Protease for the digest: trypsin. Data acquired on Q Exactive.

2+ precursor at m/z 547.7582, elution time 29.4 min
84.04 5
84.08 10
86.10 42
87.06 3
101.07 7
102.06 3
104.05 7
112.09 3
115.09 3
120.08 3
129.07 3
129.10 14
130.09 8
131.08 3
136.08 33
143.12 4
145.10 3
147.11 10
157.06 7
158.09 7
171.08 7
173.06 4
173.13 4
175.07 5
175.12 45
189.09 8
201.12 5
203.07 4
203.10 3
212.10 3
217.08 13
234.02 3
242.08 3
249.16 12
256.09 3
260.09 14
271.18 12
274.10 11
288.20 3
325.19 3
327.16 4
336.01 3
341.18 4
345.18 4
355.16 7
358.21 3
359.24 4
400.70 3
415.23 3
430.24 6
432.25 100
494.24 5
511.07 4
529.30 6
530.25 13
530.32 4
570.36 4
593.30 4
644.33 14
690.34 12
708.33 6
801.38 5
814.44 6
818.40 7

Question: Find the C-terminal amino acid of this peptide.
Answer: R = arginine.

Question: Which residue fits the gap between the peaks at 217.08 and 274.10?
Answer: The observed gap, 57.02, agrees with the residue mass of glycine (G), 57.02.

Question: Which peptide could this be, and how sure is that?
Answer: TDGLDVTAM[+15.9949]R
Est. probability: 99%

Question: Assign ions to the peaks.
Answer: 175.12 y1 | 86.10 immonium L/I | 644.33 y6-CH4SO | 217.08 b2 | 274.10 b3 | 189.09 a2 | 104.05 immonium M | 158.09 y1-NH3 | 814.44 y8-CH4SO | 529.30 y5-CH4SO | 430.24 y4-CH4SO | 708.33 y6 | 494.24 y4 | 593.30 y5 | 112.09 immonium R-NH3 | 256.09 b3-H2O

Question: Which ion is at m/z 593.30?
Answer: The ion at m/z 593.30 is y5, corresponding to the last 5 residues (VTAMR), charge 1+.

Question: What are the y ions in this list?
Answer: y1, y4, y5 and y6.